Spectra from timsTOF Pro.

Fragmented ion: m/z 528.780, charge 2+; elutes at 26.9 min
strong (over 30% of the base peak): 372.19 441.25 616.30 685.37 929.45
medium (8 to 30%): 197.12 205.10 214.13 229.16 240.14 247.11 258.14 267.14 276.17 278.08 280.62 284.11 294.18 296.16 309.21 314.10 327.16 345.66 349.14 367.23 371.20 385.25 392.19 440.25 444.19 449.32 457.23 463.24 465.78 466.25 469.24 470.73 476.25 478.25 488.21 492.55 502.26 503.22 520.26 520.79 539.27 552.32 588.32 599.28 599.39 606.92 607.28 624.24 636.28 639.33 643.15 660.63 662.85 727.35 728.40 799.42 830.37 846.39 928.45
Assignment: KENPFFFK (confidence 99%)
Theoretical neutral mass: 1055.5440 Da | Intensity explained: 35% | Bond coverage: 6 of 7 | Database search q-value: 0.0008 | Precursor neutral mass: 1055.545 Da | Cleavage: one end was not made by the enzyme | Order taken from the database: F7-K8
Fragment annotation: 240.14 -> b2-H2O+, 258.14 -> b2+, 276.17 -> y2-H2O+, 294.18 -> y2+, 372.19 -> b3+, 392.19 -> int PFF, 441.25 -> y3+, 469.24 -> b4+, 520.26 -> p-NH3++, 539.27 -> int PFFF, 588.32 -> y4+, 599.28 -> b5-NH3+, 616.30 -> b5+, 685.37 -> y5+, 799.42 -> y6+, 928.45 -> y7+